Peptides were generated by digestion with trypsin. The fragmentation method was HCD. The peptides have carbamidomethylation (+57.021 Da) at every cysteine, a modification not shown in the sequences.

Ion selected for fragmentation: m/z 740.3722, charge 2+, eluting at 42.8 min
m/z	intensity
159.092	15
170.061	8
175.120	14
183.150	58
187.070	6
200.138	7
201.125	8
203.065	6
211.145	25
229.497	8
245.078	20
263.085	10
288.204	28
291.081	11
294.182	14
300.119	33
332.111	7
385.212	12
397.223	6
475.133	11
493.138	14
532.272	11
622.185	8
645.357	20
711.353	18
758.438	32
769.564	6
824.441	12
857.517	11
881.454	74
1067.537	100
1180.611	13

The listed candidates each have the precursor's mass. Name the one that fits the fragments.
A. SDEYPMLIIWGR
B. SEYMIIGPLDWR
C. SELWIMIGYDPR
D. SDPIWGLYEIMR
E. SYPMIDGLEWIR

SDPIWGLYEIMR, candidate D.

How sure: secure
Assigned peaks:
mz,ion
175.120,y1
711.353,y5
824.441,y6
881.454,y7
1067.537,y8
1180.611,y9
203.065,b2
300.119,b3
183.150,internal PI-28
211.145,internal PI
397.223,internal PIW
159.092,imm. W